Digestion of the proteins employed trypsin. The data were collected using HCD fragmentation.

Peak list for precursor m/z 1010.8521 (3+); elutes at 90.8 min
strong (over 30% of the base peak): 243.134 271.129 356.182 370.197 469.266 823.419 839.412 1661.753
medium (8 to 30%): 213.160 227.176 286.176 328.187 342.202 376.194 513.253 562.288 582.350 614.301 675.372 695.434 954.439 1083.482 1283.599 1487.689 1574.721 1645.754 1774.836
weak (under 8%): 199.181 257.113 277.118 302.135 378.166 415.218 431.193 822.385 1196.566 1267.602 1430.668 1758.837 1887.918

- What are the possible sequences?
  [Acetyl]-DLVVLLFETALLSSGFSLEDPQTHSNR
ID confidence: 0.99
Next best: -

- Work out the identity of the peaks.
  376.194 y3+
513.253 y4+
614.301 y5+
839.412 y7+
954.439 y8+
1083.482 y9+
1196.566 y10+
1283.599 y11+
1430.668 y12+
1487.689 y13+
1574.721 y14+
1661.753 y15+
1774.836 y16+
1887.918 y17+
271.129 b2+
370.197 b3+
469.266 b4+
582.350 b5+
695.434 b6+
822.385 y7-NH3+
243.134 a2+
342.202 a3+
199.181 internal-LL-CO
213.160 internal-LV
227.176 internal-LL
277.118 internal-FE
286.176 internal-TAL
302.135 internal-ETA
378.166 internal-FET
415.218 internal-ETAL

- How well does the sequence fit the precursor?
  m/z calculated: 1010.8521. Resulting error: 0.0 ppm.